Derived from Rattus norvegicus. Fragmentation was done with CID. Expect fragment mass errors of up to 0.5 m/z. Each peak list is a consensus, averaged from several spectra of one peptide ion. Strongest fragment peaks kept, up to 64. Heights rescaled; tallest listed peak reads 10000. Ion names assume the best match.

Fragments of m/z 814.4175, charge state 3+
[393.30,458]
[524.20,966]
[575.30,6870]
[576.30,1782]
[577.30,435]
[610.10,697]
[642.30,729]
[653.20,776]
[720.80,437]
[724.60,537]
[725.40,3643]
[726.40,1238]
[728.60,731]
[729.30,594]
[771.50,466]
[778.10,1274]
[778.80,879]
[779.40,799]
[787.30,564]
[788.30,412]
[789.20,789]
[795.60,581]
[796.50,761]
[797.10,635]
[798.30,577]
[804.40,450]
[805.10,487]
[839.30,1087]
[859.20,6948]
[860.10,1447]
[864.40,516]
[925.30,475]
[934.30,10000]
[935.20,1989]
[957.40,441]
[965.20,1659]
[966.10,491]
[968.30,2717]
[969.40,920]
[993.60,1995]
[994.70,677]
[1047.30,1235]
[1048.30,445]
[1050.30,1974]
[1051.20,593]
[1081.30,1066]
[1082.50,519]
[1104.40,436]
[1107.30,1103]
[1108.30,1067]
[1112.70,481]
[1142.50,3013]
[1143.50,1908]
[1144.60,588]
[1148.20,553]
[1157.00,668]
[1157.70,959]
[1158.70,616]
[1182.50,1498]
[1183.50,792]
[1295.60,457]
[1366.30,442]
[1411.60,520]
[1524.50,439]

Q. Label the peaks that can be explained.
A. y5+ (575.30); y5+ isotope (576.30); b7+ (725.40); b7+ isotope (726.40); y7+ (789.20); b8-H2O+ (804.40); y15++ (859.20); b17++ (934.30); y17++ (965.20); y18++ (993.60); b19++ (1047.30); y19++ (1050.30); b20++ (1112.70); y21++ (1157.00); y10+ (1157.70); y10+ isotope (1158.70)

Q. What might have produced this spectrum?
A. KVDLGPDPSLVYRPDVDPEMAK [0.99]

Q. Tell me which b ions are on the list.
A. b7, b17, b19 and b20.

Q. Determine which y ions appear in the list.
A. y5, y7, y10, y15, y17, y18, y19 and y21.

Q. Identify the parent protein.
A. Inositol oxygenase (Miox, Q9QXN4), residues 2 to 23.

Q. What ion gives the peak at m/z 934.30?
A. That peak, m/z 934.30, is b17++: the first 17 residues (KVDLGPDPSLVYRPDVD), charge 2+.